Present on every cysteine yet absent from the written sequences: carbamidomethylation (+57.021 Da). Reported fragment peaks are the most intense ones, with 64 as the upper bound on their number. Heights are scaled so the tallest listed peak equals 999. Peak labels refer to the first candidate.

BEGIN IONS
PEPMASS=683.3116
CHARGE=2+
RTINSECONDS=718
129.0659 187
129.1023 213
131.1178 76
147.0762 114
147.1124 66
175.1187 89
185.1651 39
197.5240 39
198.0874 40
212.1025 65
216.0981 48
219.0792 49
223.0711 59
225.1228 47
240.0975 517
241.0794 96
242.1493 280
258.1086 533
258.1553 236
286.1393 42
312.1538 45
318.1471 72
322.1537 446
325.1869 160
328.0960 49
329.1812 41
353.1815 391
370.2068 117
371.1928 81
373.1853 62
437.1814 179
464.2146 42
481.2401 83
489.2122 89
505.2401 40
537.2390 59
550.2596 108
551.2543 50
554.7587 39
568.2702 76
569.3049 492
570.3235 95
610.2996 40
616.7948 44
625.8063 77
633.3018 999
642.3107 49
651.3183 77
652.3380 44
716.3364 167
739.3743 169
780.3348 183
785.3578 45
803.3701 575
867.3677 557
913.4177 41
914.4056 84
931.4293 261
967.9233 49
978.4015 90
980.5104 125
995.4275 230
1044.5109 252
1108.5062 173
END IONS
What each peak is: 175.1187 y1, 322.1537 y2, 437.1814 y3, 633.3018 y5, 780.3348 y6, 867.3677 y7, 995.4275 y8, 1108.5062 y9, 554.7587 y9++, 258.1086 b2, 371.1928 b3, 258.1553 y2-CH4SO, 373.1853 y3-CH4SO, 569.3049 y5-CH4SO, 716.3364 y6-CH4SO, 803.3701 y7-CH4SO, 931.4293 y8-CH4SO, 978.4015 y8-NH3, 489.2122 y8-H2O++, 1044.5109 y9-CH4SO, 240.0975 b2-H2O, 241.0794 b2-NH3, 353.1815 b3-H2O, 481.2401 b4-H2O, 568.2702 b5-H2O, 198.0874 internal-QS-H2O, 216.0981 internal-QS, 242.1493 internal-QL, 312.1538 internal-PVD, 329.1812 internal-LQS, 370.2068 internal-QLQ
Peptide call: EQLQSM[Oxidation]PVDM[Oxidation]R
Reliability: 99%
Also possible: -
PTMs: oxidation on M6 and oxidation on M10 | Chemical formula: C54H92N16O21S2 | Monoisotopic mass: 1364.6064 Da | Error: +1.6 ppm | Share of listed intensity explained: 75% | Backbone bonds with an ion: 8 of 10 | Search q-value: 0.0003 | Measured neutral mass: 1364.609 Da

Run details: Protease for the digest: trypsin. MS/MS fragmentation: HCD.